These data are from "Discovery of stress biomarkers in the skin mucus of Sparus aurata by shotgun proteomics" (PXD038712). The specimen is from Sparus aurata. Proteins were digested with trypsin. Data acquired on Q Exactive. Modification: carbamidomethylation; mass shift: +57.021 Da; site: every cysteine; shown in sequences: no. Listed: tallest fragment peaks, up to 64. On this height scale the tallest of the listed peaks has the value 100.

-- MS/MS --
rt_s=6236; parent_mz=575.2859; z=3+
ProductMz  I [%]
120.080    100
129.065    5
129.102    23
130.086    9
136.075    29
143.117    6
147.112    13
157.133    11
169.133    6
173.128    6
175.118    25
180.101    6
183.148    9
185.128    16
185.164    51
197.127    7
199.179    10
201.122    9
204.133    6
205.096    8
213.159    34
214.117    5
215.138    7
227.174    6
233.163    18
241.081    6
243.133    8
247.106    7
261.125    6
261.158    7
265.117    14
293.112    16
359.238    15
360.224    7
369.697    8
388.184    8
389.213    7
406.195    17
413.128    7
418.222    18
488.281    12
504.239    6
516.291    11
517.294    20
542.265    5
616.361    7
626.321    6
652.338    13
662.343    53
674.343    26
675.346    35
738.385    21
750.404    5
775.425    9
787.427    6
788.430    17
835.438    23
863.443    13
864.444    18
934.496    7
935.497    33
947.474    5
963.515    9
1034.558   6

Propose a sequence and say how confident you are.
EYLIEEGDLSSEAIR
Assignment confidence: 99%

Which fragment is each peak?
| m/z | ion |
|---|---|
| 136.075 | imm(Y) |
| 175.118 | y1 |
| 265.117 | a2 |
| 293.112 | b2 |
| 359.238 | y3 |
| 388.184 | b3-H2O |
| 406.195 | b3 |
| 488.281 | y4 |
| 662.343 | y6 |
| 775.425 | y7 |
| 947.474 | y9 |

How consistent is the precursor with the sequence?
The m/z should be 575.2843 in theory, so the error is +2.7 ppm.

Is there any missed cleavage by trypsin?
Zero missed sites.

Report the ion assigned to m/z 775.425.
mz=775.425; ion=y7; description=the last 7 residues (LSSEAIR), charge 1+

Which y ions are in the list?
y1, y3, y4, y6, y7 and y9.